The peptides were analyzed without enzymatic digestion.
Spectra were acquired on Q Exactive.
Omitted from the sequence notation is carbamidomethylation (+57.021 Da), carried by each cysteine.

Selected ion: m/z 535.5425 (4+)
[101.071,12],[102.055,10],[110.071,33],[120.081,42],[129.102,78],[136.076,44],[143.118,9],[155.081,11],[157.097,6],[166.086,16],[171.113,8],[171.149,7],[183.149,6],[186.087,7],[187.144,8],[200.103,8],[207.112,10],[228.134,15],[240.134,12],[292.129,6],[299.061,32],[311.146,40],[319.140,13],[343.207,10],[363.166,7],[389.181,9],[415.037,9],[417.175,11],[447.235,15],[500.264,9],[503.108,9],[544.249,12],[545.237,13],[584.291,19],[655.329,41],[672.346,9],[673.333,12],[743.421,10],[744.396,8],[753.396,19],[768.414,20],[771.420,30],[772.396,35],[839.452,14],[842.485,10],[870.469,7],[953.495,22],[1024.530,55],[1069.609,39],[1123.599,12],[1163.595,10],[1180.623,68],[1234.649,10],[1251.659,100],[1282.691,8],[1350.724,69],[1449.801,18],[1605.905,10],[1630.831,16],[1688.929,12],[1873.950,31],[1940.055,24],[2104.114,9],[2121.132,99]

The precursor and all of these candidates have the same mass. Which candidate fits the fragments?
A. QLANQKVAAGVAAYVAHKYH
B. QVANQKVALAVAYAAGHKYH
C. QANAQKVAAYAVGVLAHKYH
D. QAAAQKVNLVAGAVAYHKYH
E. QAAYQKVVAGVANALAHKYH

Option E, QAAYQKVVAGVANALAHKYH.

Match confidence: 99%
Labelled peaks: 319.140 y2 | 447.235 y3 | 584.291 y4 | 655.329 y5 | 768.414 y6 | 839.452 y7 | 953.495 y8 | 1024.530 y9 | 1123.599 y10 | 1180.623 y11 | 1251.659 y12 | 1350.724 y13 | 1449.801 y14 | 1940.055 y18 | 200.103 b2 | 1163.595 y11-17 | 1688.929 y16-17 | 417.175 b4-17 | 544.249 b5-18 | 545.237 b5-17 | 672.346 b6-18 | 673.333 b6-17 | 771.420 b7-18 | 772.396 b7-17 | 500.264 b10-17(2+) | 1282.691 b13-18 | 101.071 a1 | 129.102 internal GV-28 | 143.118 internal VA-28 | 157.097 internal GV | 171.113 internal VA | 186.087 internal AN | 228.134 internal VAG | 292.129 internal YQ | 363.166 internal AYQ | 110.071 Imm-H | 136.076 Imm-Y